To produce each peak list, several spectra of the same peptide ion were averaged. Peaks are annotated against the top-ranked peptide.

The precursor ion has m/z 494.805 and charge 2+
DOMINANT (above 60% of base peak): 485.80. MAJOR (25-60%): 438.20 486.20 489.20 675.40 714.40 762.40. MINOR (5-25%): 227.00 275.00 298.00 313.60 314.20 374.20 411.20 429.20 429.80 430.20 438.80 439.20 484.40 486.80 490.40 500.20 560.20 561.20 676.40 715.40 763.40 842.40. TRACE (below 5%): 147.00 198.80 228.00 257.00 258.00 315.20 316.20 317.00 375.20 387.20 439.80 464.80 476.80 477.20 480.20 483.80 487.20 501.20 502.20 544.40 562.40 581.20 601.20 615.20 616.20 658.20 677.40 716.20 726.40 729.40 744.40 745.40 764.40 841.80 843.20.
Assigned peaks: 147.00: y(1); 275.00: y(2); 489.20: y(4); 560.20: y(5); 762.40: y(7); 438.20: y(8)^2; 227.00: b(2); 429.20: b(4); 500.20: b(5); 714.40: b(7); 842.40: b(8); 258.00: y(2)-17; 744.40: y(7)-18; 411.20: b(4)-18; 581.20: b(6)-18; 485.80: p-18^2; 490.40: y(4) M+1; 501.20: b(5) M+1; 561.20: y(5) M+1; 715.40: b(7) M+1; 763.40: y(7) M+1
Likeliest peptide: IITTAVDKK, probability 0.99
Mods: none
Chemical formula: C44H81N11O14
Explained intensity: 60%

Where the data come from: The sample analysed here came from Danio rerio. Ions fragmented via CID. Low-resolution MS/MS; allow 0.5 m/z on fragment masses.